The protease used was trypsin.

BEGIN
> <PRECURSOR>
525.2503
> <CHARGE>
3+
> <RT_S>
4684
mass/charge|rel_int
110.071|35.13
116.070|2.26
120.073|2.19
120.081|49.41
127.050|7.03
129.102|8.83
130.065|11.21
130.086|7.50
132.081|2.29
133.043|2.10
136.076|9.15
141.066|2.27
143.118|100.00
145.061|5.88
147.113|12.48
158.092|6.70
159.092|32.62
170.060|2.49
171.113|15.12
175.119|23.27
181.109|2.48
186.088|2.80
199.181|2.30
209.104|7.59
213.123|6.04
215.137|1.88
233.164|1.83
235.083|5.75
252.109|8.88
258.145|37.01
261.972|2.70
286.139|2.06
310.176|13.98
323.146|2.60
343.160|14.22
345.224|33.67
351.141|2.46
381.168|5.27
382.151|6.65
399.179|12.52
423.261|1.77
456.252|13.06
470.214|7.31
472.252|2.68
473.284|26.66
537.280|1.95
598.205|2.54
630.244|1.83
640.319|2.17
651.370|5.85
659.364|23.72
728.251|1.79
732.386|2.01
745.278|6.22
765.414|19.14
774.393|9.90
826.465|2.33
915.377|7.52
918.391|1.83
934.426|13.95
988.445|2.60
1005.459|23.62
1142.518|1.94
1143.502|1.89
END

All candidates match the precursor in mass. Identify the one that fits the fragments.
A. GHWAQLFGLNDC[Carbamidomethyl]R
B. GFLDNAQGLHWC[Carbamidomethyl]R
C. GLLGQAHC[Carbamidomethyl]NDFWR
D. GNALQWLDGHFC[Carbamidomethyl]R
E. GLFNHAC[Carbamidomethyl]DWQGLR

E
Number of matched b and y ions: 2 for A, 1 for B, 2 for C, 1 for D and 11 for E.

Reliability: 0.99
Peak labels: 143.118 a2 | 120.081 Imm-F | 110.071 Imm-H | 345.224 y3 | 159.092 Imm-W | 473.284 y4 | 659.364 y5 | 1005.459 y8 | 175.119 y1 | 171.113 b2 | 934.426 y7 | 399.179 int FNH | 774.393 y6 | 252.109 int NH | 209.104 int HA | 915.377 b8 | 470.214 int FNHA | 158.092 y1-NH3 | 186.088 int QG | 323.146 int NHA | 181.109 int HA-CO | 640.319 b6 | 133.043 Imm-C(cam) | 1142.518 y9